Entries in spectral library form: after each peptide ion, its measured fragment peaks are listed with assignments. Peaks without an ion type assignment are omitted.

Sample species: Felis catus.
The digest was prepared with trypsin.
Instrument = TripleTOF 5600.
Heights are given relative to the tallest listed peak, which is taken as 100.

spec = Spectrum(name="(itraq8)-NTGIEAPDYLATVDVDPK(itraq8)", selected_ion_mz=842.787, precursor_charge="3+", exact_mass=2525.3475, peaks=[(136.077,29,"imm. Y"),(173.128,5,"int. TV-CO"),(185.092,3,"int. PD-CO"),(201.124,2,"int. TV"),(213.088,21,"int. PD"),(215.103,3,"int. VD"),(284.125,4,"int. APD"),(305.209,5,"tag ion"),(316.151,3,"int. TVD"),(376.151,12,"int. PDY"),(419.253,11,"b1"),(451.315,13,"y1"),(489.233,3,"int. PDYL"),(502.290,2,"b2-H2O"),(520.300,5,"b2"),(548.367,100,"y2"),(559.310,2,"b3-H2O"),(560.273,2,"int. PDYLA"),(577.323,16,"b3"),(663.398,8,"y3"),(690.404,21,"b4"),(762.469,2,"y4"),(791.452,3,"a5"),(802.430,2,"b5-NH3"),(819.449,46,"b5"),(862.484,4,"a6"),(872.473,3,"b6-H2O"),(877.490,11,"y5"),(890.485,64,"b6"),(976.562,2,"y6"),(1077.610,2,"y7"),(1102.567,49,"b8"),(1237.634,3,"a9"),(1265.626,27,"b9"),(1378.708,2,"b10")])
Conf.: 99%